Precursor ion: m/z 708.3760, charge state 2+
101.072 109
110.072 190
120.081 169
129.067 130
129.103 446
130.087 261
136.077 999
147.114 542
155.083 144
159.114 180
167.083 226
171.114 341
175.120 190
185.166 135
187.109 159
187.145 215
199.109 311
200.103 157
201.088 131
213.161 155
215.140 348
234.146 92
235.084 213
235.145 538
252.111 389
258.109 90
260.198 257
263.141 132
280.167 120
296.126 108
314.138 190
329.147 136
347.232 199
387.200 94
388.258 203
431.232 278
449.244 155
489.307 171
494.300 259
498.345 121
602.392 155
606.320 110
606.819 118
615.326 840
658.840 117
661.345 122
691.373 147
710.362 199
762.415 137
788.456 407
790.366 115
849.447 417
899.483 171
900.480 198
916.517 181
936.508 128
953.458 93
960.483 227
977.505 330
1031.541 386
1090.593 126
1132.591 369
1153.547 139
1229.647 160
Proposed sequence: VSPTDQGELTGALK
Match probability: 99%
Elemental formula: C60H102N16O23; Mass error: +5.0 ppm; Matched intensity: 38%; Cleavages seen: 11 of 13; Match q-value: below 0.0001; Order not fixed by the main ion series: G7-E8, G11-A12
Fragment annotation: y_12(2+) at 615.33, y_1 at 147.11, y_1-H2O at 129.10, y_8 at 788.46, y_10 at 1031.54, y_11 at 1132.59, y_1-NH3 at 130.09, y_2 at 260.20, y_4 at 388.26, PTD internal at 314.14, y_9 at 916.52, a_2 at 159.11, y_5 at 489.31, y_9-NH3 at 899.48, y_12 at 1229.65, b_2 at 187.11, y_6 at 602.39, y_12-NH3(2+) at 606.82, y_13(2+) at 658.84, y_12-H2O(2+) at 606.32, Q immonium at 101.07, PTD-H2O internal at 296.13

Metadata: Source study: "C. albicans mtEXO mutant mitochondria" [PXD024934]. Sample organism: Candida albicans. Sample conditions: material: isolated mitochondria; extract: FASP trypsin digest. The digestion used trypsin. Fragment spectra were generated by HCD and measured on LTQ Orbitrap Elite.